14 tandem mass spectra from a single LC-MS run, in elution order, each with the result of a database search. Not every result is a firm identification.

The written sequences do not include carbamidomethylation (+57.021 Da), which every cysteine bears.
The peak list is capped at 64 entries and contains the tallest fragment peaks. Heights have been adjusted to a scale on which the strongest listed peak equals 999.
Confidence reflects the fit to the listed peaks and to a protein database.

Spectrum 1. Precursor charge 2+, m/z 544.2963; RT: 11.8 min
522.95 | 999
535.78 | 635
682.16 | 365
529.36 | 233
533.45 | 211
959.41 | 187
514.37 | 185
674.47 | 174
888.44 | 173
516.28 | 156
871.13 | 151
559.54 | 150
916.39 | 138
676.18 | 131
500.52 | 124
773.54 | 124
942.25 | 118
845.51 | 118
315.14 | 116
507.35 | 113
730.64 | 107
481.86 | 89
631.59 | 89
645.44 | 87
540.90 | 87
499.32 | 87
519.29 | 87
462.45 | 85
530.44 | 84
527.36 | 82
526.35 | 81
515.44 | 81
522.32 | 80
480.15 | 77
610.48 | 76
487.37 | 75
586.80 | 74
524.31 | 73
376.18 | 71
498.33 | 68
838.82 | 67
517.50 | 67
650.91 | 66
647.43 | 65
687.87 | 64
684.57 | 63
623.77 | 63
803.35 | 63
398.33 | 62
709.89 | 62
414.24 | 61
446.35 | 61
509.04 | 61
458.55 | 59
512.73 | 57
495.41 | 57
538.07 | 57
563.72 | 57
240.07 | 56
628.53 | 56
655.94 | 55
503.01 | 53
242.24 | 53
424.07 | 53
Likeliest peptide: KADVDVNK[+43.0058]R
Reliability: good
Runners-up: none close
Monoisotopic mass: 1086.5782 Da
Matched intensity: 27%
Source protein: Small ribosomal subunit protein uS13 (rps-18, O18240)
Location: 47-55
Stretches of unproven order: N7-R9
Annotated peaks:
559.54 → y4
674.47 → y5
773.54 → y6
888.44 → y7
959.41 → y8
315.14 → b3
414.24 → b4
529.36 → b5
628.53 → b6
610.48 → b6-18
535.78 → precursor-18^2+
530.44 → b5 iso1

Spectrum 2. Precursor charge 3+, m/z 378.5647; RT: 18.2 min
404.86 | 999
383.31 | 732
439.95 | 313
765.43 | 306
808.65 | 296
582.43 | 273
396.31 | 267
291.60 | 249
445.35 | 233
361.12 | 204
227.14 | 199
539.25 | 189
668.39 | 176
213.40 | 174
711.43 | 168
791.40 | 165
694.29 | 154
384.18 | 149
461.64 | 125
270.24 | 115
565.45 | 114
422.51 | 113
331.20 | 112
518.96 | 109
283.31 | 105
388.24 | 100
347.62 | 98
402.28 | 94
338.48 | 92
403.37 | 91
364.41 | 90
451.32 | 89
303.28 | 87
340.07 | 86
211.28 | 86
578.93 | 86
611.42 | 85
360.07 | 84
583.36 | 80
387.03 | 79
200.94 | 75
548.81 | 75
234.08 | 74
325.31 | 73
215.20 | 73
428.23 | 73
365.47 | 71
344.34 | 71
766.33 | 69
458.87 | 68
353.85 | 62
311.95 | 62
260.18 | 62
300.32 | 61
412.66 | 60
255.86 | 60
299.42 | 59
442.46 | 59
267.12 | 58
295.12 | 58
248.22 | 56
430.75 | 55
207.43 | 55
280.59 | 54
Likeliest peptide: VLLPEHVK[+43.0058]R
Reliability: fair
Runners-up: none close
Annotated peaks:
445.35 → y3
582.43 → y4
711.43 → y5
808.65 → y6
404.86 → y6^2+
461.64 → y7^2+
583.36 → y4 iso1

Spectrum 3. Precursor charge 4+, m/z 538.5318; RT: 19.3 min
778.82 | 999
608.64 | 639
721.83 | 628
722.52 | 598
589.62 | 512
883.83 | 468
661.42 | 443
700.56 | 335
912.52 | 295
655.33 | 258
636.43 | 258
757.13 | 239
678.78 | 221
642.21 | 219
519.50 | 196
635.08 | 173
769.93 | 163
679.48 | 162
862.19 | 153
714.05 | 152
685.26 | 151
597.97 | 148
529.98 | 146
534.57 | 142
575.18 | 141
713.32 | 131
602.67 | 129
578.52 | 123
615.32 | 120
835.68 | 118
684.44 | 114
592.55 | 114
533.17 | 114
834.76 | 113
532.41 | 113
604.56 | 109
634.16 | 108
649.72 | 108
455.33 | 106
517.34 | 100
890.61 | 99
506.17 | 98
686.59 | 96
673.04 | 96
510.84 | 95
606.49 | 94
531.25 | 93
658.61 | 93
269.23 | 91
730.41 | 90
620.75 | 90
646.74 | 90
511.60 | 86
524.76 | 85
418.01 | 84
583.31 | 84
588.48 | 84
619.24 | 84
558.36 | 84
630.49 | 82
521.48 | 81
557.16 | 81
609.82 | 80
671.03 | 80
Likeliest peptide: VAGTGPILGNTRHEESWK[+43.0058]R
Reliability: fair
Runners-up: none close
Annotated peaks:
532.41 → y3
619.24 → y4
636.43 → y9^2+
721.83 → y11^2+
778.82 → y12^2+
883.83 → y14^2+
589.62 → y14^3+
608.64 → y15^3+
661.42 → y17^3+
730.41 → y5-18

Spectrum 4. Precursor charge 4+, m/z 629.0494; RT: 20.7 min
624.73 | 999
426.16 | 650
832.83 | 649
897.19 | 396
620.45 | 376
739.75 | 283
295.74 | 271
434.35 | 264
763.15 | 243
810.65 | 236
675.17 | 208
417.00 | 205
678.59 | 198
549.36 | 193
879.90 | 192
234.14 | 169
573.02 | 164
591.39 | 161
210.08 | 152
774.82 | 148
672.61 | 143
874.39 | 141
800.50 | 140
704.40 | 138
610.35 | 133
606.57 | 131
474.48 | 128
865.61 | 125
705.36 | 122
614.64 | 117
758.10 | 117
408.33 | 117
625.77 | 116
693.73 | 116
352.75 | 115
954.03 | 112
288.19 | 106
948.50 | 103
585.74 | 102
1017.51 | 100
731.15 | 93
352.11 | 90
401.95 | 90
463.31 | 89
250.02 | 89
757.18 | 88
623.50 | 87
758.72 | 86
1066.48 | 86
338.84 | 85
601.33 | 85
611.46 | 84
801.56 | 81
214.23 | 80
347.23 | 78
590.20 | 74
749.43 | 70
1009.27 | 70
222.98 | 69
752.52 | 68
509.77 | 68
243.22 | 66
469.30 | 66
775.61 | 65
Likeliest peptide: QLTHQLEDAEERADQAEN[+0.9840]SLSK
Reliability: firm
Runners-up: none close
Monoisotopic mass: 2512.1678 Da
Matched intensity: 48%
Source protein: Myosin-4 (unc-54, P02566)
Location: 1907-1928
Stretches of unproven order: Q1-H4, Q5-L6, R12-Q15, A16-E17, S21-K22
Annotated peaks:
234.14 → y2
347.23 → y3
434.35 → y4
549.36 → y5
749.43 → y7
610.35 → y11^2+
675.17 → y12^2+
739.75 → y13^2+
774.82 → y14^2+
832.83 → y15^2+
897.19 → y16^2+
1017.51 → y18^2+
426.16 → b7^2+
463.31 → b4-17
590.20 → b5-18
591.39 → b5-17
704.40 → b6-17
948.50 → b8-17
214.23 → a2
624.73 → precursor-18^4+

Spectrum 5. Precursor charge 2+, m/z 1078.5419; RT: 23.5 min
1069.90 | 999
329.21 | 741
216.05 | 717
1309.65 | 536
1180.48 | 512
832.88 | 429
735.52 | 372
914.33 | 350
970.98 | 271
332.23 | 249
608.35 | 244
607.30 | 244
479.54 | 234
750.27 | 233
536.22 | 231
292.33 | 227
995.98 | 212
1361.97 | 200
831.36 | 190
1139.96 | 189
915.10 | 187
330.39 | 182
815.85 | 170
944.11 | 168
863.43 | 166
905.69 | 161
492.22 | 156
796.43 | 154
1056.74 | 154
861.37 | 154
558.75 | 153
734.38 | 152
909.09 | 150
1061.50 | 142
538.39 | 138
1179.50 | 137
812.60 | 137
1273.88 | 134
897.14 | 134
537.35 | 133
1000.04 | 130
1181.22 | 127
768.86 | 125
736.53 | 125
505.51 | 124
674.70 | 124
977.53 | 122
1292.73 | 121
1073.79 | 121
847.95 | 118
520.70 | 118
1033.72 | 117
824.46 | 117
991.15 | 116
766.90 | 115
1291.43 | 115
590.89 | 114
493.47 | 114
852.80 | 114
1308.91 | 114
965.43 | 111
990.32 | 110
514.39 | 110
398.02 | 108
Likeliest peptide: TNLYQNLETN[+0.9840]TQKAGFNAK
Reliability: tentative
Runners-up: TNLYQNLETNTQ[+0.9840]KAGFNAK (speculative); TNLYQNLETNTQKAGFNAK with an M+1 precursor (speculative)
The 1 Da shift has two readings: isotope or deamidation.
Source protein: Cytochrome b-c1 complex subunit 1, mitochondrial (ucr-1, P98080)
Location: 388-406
Annotated peaks, assuming the first:
332.23 → y3
536.22 → y5
607.30 → y6
735.52 → y7
863.43 → y8
1180.48 → y11
590.89 → y11^2+
1309.65 → y12
768.86 → y14^2+
832.88 → y15^2+
914.33 → y16^2+
970.98 → y17^2+
216.05 → b2
329.21 → b3
492.22 → b4
734.38 → b6
1061.50 → y10-18
1069.90 → precursor-18^2+
736.53 → y7 iso1

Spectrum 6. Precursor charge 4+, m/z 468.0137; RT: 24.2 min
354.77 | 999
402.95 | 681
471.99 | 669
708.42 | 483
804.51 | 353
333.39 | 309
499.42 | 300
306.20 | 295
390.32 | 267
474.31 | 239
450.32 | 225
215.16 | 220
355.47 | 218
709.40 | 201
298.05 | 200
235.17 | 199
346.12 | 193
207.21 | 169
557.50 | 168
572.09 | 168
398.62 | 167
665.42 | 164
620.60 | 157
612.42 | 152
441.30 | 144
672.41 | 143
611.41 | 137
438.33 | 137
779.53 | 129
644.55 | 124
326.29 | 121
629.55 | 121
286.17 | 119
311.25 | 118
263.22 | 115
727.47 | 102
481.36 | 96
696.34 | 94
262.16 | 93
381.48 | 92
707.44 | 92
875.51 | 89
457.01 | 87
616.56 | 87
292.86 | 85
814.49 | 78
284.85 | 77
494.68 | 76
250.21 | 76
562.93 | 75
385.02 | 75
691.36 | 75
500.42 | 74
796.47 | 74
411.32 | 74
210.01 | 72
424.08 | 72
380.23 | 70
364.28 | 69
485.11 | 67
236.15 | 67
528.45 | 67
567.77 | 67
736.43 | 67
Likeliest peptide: GLKVTLDSLYAPHAGK[+43.0058]R
Reliability: good
Runners-up: none close
Monoisotopic mass: 1868.0268 Da
Matched intensity: 50%
Source protein: Probable voltage-dependent anion-selective channel (vdac-1, Q21752)
Location: 95-111
Stretches of unproven order: G1-V4, K16-R17
Annotated peaks:
346.12 → y2
402.95 → y3
474.31 → y4
611.41 → y5
708.42 → y6
354.77 → y6^2+
779.53 → y7
390.32 → y7^2+
471.99 → y8^2+
528.45 → y9^2+
572.09 → y10^2+
629.55 → y11^2+
736.43 → y13^2+
499.42 → b5
250.21 → b5^2+
612.42 → b6
727.47 → b7
364.28 → b7^2+
814.49 → b8
691.36 → y6-17
562.93 → y10-18^2+
380.23 → b4-18
481.36 → b5-18
796.47 → b8-18
500.42 → b5 iso1

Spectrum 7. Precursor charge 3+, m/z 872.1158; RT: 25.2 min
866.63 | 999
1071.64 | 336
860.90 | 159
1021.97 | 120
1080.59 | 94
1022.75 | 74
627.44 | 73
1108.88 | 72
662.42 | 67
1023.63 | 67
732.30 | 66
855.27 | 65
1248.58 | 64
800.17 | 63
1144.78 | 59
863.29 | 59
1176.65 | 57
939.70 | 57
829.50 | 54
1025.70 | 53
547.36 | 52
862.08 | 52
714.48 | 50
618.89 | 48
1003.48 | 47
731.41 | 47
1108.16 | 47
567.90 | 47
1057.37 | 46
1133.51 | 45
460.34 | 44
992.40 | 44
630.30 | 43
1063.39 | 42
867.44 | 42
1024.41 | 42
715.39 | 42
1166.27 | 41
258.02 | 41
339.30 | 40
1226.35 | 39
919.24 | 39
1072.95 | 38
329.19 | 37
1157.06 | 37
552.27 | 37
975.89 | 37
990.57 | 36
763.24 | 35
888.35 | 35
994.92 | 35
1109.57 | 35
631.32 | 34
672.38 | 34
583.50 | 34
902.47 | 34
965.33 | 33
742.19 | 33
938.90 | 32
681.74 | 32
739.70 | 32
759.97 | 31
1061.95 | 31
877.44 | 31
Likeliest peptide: QAQKINELQEALDAANSKN[+0.9840]ASLEK
Reliability: fair
Runners-up: none close
Annotated peaks:
547.36 → y5
662.42 → y6
877.44 → y8
1133.51 → y11
1248.58 → y12
860.90 → b16-18^2+ or b16-17^2+

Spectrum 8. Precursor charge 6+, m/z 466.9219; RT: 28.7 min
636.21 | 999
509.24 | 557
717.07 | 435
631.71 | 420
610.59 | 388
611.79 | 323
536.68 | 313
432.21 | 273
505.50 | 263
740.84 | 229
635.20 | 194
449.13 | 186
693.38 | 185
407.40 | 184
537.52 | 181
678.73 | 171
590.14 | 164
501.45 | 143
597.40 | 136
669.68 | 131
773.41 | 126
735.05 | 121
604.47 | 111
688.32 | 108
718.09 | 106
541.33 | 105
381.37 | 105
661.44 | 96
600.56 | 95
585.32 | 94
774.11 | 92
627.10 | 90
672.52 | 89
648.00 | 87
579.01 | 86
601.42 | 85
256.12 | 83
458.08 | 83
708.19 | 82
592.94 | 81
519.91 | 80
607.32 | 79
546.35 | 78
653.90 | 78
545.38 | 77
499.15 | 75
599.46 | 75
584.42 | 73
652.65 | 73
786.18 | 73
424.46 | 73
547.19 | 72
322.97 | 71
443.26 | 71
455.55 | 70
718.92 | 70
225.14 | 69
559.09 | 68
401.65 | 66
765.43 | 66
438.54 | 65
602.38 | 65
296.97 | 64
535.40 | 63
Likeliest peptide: LAAPSHWMLDKLGGVFAVRPNPGPHK with an M+1 precursor
Reliability: firm
Runners-up: none close
Monoisotopic mass: 2794.4853 Da
Matched intensity: 19%
Source protein: Small ribosomal subunit protein eS4 (rps-4, Q9N3X2)
Location: 11-36
Stretches of unproven order: L1-A3, P4-K11, G14-V15, V18-N21, P22-G23, P24-K26
Annotated peaks:
381.37 → y3
535.40 → y5
501.45 → y9^2+
536.68 → y10^2+
610.59 → y11^2+
688.32 → y13^2+
717.07 → y14^2+
773.41 → y15^2+
256.12 → b3

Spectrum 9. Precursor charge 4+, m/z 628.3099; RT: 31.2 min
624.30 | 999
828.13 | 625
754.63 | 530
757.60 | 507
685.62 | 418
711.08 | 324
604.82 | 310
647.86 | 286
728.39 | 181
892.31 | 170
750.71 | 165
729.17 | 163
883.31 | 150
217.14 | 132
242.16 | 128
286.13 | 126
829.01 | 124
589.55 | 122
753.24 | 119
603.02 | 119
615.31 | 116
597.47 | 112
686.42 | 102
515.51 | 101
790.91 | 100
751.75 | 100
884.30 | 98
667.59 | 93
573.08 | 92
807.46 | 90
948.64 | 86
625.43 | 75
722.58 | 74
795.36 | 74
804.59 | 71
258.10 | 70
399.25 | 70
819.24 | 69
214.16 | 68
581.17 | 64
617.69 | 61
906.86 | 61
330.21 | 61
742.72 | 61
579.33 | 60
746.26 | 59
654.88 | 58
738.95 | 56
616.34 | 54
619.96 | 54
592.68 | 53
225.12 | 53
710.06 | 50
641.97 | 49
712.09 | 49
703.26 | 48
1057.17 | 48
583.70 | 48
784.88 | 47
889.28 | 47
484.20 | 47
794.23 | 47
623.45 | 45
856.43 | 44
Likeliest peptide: N[+0.9840]GLISEIQFSSEDAEWSKNAKR
Reliability: good
Runners-up: none close
Monoisotopic mass: 2509.2085 Da
Matched intensity: 31%
Source protein: Vitellogenin-5 (vit-5, P06125)
Location: 117-138
Stretches of unproven order: N1-L3, S5-E6, D13-R22
Annotated peaks:
603.02 → y10^2+
667.59 → y11^2+
711.08 → y12^2+
754.63 → y13^2+
828.13 → y14^2+
892.31 → y15^2+
948.64 → y16^2+
286.13 → b3
399.25 → b4
615.31 → b6
728.39 → b7
856.43 → b8
589.55 → b11^2+
258.10 → a3

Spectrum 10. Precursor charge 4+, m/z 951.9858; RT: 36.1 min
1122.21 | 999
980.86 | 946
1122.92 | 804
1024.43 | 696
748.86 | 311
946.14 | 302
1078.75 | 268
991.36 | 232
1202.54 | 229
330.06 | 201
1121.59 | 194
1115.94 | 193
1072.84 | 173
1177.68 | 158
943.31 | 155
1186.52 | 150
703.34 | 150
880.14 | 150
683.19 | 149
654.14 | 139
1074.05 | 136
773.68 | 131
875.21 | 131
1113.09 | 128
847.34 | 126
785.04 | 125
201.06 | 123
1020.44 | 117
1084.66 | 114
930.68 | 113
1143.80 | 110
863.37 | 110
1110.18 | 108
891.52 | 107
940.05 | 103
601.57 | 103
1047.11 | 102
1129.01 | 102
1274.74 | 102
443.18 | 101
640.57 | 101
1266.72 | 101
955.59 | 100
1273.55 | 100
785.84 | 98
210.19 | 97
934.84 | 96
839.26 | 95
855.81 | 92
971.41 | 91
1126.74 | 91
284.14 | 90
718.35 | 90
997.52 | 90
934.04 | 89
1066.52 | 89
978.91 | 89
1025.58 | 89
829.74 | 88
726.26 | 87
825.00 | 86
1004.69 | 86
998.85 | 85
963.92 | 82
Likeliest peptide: SLEIQPKADGSFCQPVSPGLFTIEPTDKTSSLTPR with an M+1 precursor
Reliability: good
Runners-up: none close
Monoisotopic mass: 3802.9088 Da
Matched intensity: 41%
Source protein: Nicotinic receptor-associated protein 4 (nra-4, H2KYE0)
Location: 411-445
Stretches of unproven order: S1-L2, P6-S11, P15-V16, P18-F21, T22-E24, P25-T26, D27-R35
Annotated peaks:
1004.69 → y9
1202.54 → y11
773.68 → y14^2+
980.86 → y18^2+
1024.43 → y19^2+
683.19 → y19^3+
1122.21 → y21^2+
748.86 → y21^3+
1186.52 → y22^2+
1078.75 → y30^3+
201.06 → b2
330.06 → b3
443.18 → b4
1126.74 → b11
1273.55 → b12

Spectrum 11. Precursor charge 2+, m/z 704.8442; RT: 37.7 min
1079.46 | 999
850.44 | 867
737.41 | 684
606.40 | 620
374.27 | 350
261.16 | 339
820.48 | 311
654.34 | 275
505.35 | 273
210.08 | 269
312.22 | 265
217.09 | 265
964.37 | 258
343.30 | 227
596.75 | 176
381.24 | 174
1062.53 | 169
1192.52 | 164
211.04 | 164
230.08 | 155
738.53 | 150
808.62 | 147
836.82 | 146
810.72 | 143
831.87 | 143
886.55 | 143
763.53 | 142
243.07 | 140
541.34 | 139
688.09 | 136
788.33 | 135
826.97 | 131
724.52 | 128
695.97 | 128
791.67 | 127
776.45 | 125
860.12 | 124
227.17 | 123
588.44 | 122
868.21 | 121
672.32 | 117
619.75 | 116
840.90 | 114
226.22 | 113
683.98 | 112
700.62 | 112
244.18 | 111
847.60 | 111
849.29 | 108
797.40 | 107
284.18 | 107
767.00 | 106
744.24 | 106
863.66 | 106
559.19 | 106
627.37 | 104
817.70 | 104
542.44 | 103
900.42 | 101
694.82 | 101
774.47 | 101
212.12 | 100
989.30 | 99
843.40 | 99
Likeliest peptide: ESLN[+0.9840]NLMTMLNK
Reliability: good
Runners-up: ESLNN[+0.9840]LMTMLNK (speculative)
The fragments leave the site open.
Monoisotopic mass: 1407.6738 Da
Matched intensity: 50%
Source protein: Myosin-4 (unc-54, P02566)
Location: 660-671
Stretches of unproven order: E1-S2, N11-K12
Annotated peaks, assuming the first:
261.16 → y2
374.27 → y3
505.35 → y4
606.40 → y5
737.41 → y6
850.44 → y7
964.37 → y8
1079.46 → y9
1192.52 → y10
217.09 → b2
559.19 → b5
672.32 → b6
243.07 → y2-18
1062.53 → y9-17
312.22 → b3-18
654.34 → b6-18
695.97 → precursor-18^2+
738.53 → y6 iso1

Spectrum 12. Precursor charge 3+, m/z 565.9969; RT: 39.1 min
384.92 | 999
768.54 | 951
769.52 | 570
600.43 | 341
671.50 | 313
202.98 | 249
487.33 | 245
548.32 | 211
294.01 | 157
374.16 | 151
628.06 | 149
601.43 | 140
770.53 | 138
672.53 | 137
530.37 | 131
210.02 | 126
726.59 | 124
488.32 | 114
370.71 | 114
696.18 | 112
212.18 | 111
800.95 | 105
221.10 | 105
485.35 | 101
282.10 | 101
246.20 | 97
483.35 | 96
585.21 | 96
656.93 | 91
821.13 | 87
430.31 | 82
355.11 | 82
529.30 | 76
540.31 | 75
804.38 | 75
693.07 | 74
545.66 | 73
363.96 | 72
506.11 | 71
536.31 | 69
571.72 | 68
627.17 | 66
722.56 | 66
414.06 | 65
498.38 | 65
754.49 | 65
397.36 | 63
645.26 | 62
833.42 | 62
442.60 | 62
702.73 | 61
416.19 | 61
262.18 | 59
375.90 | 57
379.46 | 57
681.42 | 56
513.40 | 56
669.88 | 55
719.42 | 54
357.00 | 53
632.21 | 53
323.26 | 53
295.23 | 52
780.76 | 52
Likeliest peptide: AVSSAIAASGIPALLQAR
Reliability: firm
Runners-up: none close
Monoisotopic mass: 1694.9679 Da
Matched intensity: 47%
Source protein: Large ribosomal subunit protein uL4 (rpl-4, O02056)
Location: 122-139
Cleavage: one end was not made by the enzyme
Stretches of unproven order: A1-A5, A7-I11, A13-L14, A17-R18
Annotated peaks:
246.20 → y2
374.16 → y3
487.33 → y4
671.50 → y6
768.54 → y7
384.92 → y7^2+
416.19 → b5
529.30 → b6
370.71 → b9-18^2+
600.43 → y5 or b7
672.53 → y6 iso1
769.52 → y7 iso1

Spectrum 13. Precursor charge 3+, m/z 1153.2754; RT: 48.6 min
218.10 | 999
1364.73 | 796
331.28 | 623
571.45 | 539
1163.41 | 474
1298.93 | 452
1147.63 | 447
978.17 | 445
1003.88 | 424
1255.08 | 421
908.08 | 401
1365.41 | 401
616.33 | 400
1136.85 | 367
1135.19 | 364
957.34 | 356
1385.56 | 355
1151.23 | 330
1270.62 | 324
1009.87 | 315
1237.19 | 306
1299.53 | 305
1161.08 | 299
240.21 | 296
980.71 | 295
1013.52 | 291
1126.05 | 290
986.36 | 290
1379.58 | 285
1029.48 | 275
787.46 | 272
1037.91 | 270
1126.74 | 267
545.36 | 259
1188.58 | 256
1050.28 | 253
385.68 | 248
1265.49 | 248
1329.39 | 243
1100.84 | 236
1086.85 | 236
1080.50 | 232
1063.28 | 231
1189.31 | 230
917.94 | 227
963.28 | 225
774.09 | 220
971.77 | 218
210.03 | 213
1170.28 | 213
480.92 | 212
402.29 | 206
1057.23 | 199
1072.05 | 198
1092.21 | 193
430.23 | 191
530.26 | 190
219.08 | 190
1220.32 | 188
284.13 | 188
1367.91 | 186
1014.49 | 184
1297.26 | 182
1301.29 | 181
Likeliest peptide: GCIVDANMSALSLVIVKKGDGEIEGLTDSVLPR with an M+1 precursor
Reliability: firm
Runners-up: none close
Monoisotopic mass: 3455.8004 Da
Matched intensity: 39%
Source protein: Small ribosomal subunit protein eS6 (rps-6, Q9NEN6)
Location: 99-131
Stretches of unproven order: G1-C2, A10-L11, S12-L13, I15-D20, G21-I23, E24-L26, T27-D28, S29-R33
Annotated peaks:
571.45 → y5
787.46 → y7
1086.85 → y10
1385.56 → y13
1013.52 → y19^2+
1063.28 → y20^2+
1163.41 → y22^2+
1255.08 → y24^2+
1298.93 → y25^2+
1364.73 → y26^2+
971.77 → y28^3+
1009.87 → y29^3+
218.10 → b2
331.28 → b3
430.23 → b4
545.36 → b5
616.33 → b6
402.29 → a4
957.34 → y18^2+ or y9

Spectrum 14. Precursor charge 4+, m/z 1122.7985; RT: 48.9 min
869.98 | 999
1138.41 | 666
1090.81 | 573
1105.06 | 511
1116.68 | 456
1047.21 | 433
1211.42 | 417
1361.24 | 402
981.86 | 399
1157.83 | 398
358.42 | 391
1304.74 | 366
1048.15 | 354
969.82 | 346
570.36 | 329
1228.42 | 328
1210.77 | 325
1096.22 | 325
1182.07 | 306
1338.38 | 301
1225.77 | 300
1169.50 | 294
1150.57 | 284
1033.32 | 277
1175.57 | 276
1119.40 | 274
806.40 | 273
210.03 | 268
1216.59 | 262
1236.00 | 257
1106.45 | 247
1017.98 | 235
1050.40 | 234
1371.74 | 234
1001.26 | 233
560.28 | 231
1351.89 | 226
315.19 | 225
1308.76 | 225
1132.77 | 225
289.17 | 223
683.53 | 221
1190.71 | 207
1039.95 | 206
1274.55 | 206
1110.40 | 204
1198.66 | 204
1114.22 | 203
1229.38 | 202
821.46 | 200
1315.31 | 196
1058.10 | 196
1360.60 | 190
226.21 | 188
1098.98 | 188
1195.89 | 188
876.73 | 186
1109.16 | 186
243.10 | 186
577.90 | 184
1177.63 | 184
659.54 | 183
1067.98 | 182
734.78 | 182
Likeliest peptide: NKDPLNDTAVALLKHSTDNSLMLDIWQDYQTQEEAAEAAK with an M+1 precursor
Reliability: good
Runners-up: none close
Monoisotopic mass: 4486.1598 Da
Matched intensity: 25%
Source protein: Myosin-3 (myo-3, P12844)
Location: 602-641
Stretches of unproven order: N1-K2, P4-A11, K14-S20, L21-D24, Q27-D28, Q30-E34, A35-E37, A38-K40
Annotated peaks:
289.17 → y3
560.28 → y6
1175.57 → y11
1338.38 → y12
243.10 → b2
358.42 → b3
570.36 → b11^2+
683.53 → b13^2+
1067.98 → b20^2+
869.98 → b24^3+
1360.60 → b25^2+
969.82 → b26^3+
1105.06 → b29^3+
226.21 → b2-17

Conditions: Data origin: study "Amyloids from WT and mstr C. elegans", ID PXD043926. Sampled organism(s): Caenorhabditis elegans. Conditions of this sample: strain: N2; genotype: wild type; material: whole worms; time: young adult; extract: amyloid enrichment (water-recovered, NaCl-precipitated insoluble fraction). The peptides come from proteins digested with trypsin. Precursors were fragmented using HCD; instrument: Orbitrap Fusion Lumos. Fragment m/z values are accurate only to about 0.5.